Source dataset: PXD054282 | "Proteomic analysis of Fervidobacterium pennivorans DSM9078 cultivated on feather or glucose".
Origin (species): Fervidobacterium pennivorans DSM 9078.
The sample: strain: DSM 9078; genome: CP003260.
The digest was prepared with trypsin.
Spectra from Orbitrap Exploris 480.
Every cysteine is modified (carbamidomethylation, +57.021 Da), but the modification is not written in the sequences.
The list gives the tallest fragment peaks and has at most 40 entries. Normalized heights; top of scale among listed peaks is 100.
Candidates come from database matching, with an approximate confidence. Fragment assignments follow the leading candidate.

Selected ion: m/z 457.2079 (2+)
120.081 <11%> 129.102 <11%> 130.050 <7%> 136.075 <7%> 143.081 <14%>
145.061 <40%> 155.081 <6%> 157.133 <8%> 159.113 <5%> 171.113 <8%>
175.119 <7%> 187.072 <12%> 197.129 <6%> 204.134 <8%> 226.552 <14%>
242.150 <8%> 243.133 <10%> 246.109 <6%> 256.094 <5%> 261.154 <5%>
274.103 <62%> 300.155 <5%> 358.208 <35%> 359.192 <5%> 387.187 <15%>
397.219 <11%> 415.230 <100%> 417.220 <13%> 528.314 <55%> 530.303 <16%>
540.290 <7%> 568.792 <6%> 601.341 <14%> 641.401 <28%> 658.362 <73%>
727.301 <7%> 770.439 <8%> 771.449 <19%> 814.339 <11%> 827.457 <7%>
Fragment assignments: {"y1": 175.119, "y5": 727.301, "y6": 814.339, "a2": 159.113, "Imm-Y": 136.075}
Top hit: VSYEEMR (high)
PTMs: none
Chemical formula: C38H60N10O14S
Monoisotopic mass: 912.4011 Da
Error: +0.1 ppm
Intensity explained: 5%
Cleavages seen: 3 of 6
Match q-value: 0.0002
Residues the ladder does not order: Y3-M6
Further peaks fit a co-eluting peptide: SGELIGPGGK, 2+, precursor 457.75. Ions: b2 145.061, y2 204.134, y3 261.154, b3 274.103, y4 358.208, b4 387.187, y5 415.230, y6 528.314, y7 641.401, y8 770.439, y9 827.457